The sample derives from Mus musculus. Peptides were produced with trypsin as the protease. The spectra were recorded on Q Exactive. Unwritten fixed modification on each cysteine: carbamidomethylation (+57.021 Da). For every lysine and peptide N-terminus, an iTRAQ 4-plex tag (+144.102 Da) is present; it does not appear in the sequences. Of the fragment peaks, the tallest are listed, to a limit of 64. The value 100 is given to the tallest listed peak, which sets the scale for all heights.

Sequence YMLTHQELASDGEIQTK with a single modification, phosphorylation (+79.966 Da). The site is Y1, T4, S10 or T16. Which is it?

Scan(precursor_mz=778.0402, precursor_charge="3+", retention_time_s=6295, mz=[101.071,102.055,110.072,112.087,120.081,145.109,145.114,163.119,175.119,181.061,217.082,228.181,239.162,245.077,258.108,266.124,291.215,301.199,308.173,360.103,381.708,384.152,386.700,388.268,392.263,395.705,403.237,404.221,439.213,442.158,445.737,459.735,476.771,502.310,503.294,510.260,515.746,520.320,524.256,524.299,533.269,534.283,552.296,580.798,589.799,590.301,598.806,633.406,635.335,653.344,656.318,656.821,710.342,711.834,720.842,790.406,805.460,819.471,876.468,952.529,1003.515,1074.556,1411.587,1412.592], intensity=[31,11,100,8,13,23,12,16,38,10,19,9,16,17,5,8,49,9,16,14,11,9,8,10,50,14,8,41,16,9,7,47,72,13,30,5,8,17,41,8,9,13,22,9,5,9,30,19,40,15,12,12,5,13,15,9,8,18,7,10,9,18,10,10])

The ion evidence from b6++ at 459.735, b7++ at 524.256 and b4 at 653.344 matches a modified S10 and not a modification on T4. y2 at 392.263, y4 at 633.406 and y6 at 819.471: consistent with S10, not with T16. With the modification on S10 there is a fit to b6++ at 459.735, b7++ at 524.256 and b3 at 552.296; with it on Y1 there is not. The answer is S10, corresponding to YMLTHQELAS[Phospho]DGEIQTK.

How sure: 0.99
Assigned peaks: imm Q 101.071, imm E 102.055, imm H 110.072, cleaved tag 145.109, int QE 258.108, int HQ 266.124, y1 291.215, b1 308.173, b5-H2O++ 386.700, y2 392.263, b5++ 395.705, b2 439.213, b6++ 459.735, y3-H2O 502.310, y3-NH3 503.294, b7-NH3++ 515.746, y3 520.320, b7++ 524.256, a3 524.299, b3-H2O 534.283, b3 552.296, b8++ 580.798, y4 633.406, b4-H2O 635.335, b4 653.344, b5 790.406, y6 819.471, y8-H3PO4 1003.515, y9-H3PO4 1074.556